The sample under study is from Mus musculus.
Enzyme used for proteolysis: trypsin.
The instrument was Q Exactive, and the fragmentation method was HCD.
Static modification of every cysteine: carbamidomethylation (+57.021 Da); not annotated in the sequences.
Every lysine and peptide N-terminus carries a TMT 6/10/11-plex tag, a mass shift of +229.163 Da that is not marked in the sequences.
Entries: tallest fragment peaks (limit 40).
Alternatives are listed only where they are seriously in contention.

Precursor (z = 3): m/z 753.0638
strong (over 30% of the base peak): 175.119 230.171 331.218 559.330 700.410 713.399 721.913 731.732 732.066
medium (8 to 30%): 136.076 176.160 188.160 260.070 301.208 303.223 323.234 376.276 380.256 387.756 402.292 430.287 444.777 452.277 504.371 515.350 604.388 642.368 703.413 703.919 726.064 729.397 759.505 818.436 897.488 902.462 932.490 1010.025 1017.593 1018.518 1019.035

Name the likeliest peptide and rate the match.
TVEM[Oxidation]SPAYTEEELKR
Conf.: 99%

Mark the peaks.
136.076 -> immonium Y | 175.119 -> y1 | 230.171 -> cleaved tag | 303.223 -> a1 | 323.234 -> y3++ | 331.218 -> b1 | 387.756 -> y4++ | 402.292 -> a2 | 430.287 -> b2 | 452.277 -> y5++ | 515.350 -> y2-NH3 | 559.330 -> b3 | 642.368 -> b4-CH4SO | 729.397 -> b5-CH4SO | 731.732 -> parent-CH4SO+++ | 732.066 -> parent-CH4SO+++ M+1 | 897.488 -> b7-CH4SO

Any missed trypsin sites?
1 left uncut: after K14.

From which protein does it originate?
Nucleobindin-1 (Nucb1, Q02819), residues 334 to 348.